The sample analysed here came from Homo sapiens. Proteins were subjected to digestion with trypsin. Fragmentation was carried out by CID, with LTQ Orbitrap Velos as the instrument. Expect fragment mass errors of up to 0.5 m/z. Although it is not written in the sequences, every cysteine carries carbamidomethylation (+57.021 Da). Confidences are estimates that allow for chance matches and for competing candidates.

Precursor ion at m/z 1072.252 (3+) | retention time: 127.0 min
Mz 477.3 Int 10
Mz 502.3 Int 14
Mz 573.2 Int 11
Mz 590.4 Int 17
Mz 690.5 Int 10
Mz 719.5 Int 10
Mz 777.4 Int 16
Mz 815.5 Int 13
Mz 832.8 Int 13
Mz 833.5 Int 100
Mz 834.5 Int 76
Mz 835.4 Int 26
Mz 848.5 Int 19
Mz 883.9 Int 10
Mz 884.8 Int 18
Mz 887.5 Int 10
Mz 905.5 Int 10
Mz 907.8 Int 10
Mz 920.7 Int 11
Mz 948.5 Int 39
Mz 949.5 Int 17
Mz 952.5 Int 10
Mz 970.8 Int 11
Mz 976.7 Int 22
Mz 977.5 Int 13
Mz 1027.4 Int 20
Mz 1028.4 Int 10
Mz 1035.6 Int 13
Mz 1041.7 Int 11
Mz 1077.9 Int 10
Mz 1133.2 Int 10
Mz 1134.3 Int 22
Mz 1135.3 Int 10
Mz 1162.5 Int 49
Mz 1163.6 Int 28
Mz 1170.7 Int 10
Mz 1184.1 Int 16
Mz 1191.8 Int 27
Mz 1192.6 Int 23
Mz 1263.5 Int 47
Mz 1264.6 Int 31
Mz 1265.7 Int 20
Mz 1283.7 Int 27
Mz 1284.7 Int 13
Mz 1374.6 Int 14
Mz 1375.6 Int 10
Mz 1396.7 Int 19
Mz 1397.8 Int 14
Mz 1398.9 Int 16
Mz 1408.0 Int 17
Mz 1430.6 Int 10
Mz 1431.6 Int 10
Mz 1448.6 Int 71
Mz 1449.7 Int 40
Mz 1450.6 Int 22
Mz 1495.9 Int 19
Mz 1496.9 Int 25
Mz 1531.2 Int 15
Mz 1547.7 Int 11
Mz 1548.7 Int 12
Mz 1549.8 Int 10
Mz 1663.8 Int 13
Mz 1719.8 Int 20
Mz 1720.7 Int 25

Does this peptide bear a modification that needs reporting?
Yes. Modification entry: a heavy SILAC label on K1, a heavy SILAC label on K9 and a heavy SILAC label on K29.

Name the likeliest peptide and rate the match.
K[Label:13C(6)15N(2)]NIILEEGK[Label:13C(6)15N(2)]EILVGDVGQTVDDPYATFVK[Label:13C(6)15N(2)] (99%)

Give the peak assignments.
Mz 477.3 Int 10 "b4"
Mz 502.3 Int 14 "y4"
Mz 573.2 Int 11 "y5"
Mz 590.4 Int 17 "b5"
Mz 690.5 Int 10 "none"
Mz 719.5 Int 10 "b6"
Mz 777.4 Int 16 "b14^2+"
Mz 815.5 Int 13 "none"
Mz 832.8 Int 13 "none"
Mz 833.5 Int 100 "y7"
Mz 834.5 Int 76 "none"
Mz 835.4 Int 26 "none"
Mz 848.5 Int 19 "b7"
Mz 883.9 Int 10 "b16^2+"
Mz 884.8 Int 18 "none"
Mz 887.5 Int 10 "b8-H2O"
Mz 905.5 Int 10 "b8"
Mz 907.8 Int 10 "none"
Mz 920.7 Int 11 "none"
Mz 948.5 Int 39 "y8"
Mz 949.5 Int 17 "y8 13C"
Mz 952.5 Int 10 "none"
Mz 970.8 Int 11 "none"
Mz 976.7 Int 22 "b18^2+"
Mz 977.5 Int 13 "none"
Mz 1027.4 Int 20 "none"
Mz 1028.4 Int 10 "none"
Mz 1035.6 Int 13 "none"
Mz 1041.7 Int 11 "b9"
Mz 1077.9 Int 10 "none"
Mz 1133.2 Int 10 "none"
Mz 1134.3 Int 22 "b21^2+"
Mz 1135.3 Int 10 "none"
Mz 1162.5 Int 49 "y10"
Mz 1163.6 Int 28 "y10 13C"
Mz 1170.7 Int 10 "b10"
Mz 1184.1 Int 16 "y22^2+"
Mz 1191.8 Int 27 "b22^2+"
Mz 1192.6 Int 23 "none"
Mz 1263.5 Int 47 "y11"
Mz 1264.6 Int 31 "y11 13C"
Mz 1265.7 Int 20 "none"
Mz 1283.7 Int 27 "b11"
Mz 1284.7 Int 13 "b11 13C"
Mz 1374.6 Int 14 "y12-NH3"
Mz 1375.6 Int 10 "y12-NH3 13C"
Mz 1396.7 Int 19 "b12"
Mz 1397.8 Int 14 "b12 13C"
Mz 1398.9 Int 16 "b26-H2O^2+"
Mz 1408.0 Int 17 "b26^2+"
Mz 1430.6 Int 10 "none"
Mz 1431.6 Int 10 "none"
Mz 1448.6 Int 71 "y13"
Mz 1449.7 Int 40 "y13 13C"
Mz 1450.6 Int 22 "none"
Mz 1495.9 Int 19 "b13"
Mz 1496.9 Int 25 "none"
Mz 1531.2 Int 15 "none"
Mz 1547.7 Int 11 "y14"
Mz 1548.7 Int 12 "y14 13C"
Mz 1549.8 Int 10 "none"
Mz 1663.8 Int 13 "none"
Mz 1719.8 Int 20 "y16"
Mz 1720.7 Int 25 "y16 13C"

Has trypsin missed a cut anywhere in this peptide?
No site was missed.